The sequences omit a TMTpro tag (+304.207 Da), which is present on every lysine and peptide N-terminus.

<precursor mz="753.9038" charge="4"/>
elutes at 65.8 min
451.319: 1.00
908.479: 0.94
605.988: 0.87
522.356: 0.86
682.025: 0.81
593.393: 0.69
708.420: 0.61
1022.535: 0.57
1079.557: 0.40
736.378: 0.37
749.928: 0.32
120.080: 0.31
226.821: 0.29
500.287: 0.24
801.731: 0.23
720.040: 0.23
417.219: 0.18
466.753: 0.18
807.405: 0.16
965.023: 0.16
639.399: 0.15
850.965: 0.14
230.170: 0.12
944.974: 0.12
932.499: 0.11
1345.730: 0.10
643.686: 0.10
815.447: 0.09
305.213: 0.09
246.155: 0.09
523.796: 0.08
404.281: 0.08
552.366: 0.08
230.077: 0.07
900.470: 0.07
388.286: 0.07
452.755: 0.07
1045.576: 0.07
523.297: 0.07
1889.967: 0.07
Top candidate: KYRPETDMADLDNFDAAK
Chance of being right: 99%
Could also be: none found
Calculated monoisotopic mass: 3011.5844 Da | Precursor mass error: +0.6 ppm | Explained intensity: 77% | Cleavages seen: 11 of 17 | Measured neutral mass: 3011.586 Da | Stretches of unproven order: K1-D7
Fragment annotation: 451.319 [y1] | 908.479 [b10++] | 605.988 [b10+++] | 522.356 [y2] | 682.025 [b12+++] | 593.393 [y3] | 708.420 [y4] | 1022.535 [b12++] | 1079.557 [b13++] | 749.928 [b7++] | 120.080 [imm(F)] | 500.287 [b7+++] | 720.040 [b13+++] | 807.405 [b15+++] | 965.023 [b11++] | 850.965 [b9++] | 643.686 [b11+++] | 815.447 [b8++] | 305.213 [intact tag] | 230.077 [int. DN]
Probable co-eluting peptide: TTDNPVLVGTGMESTK [z=3] - 552.366 [y2] | 639.399 [y3] | 736.378 [b4] | 932.499 [b6] | 1045.576 [b7]

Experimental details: The enzyme used for digestion was trypsin. Instrument = Orbitrap Fusion Lumos.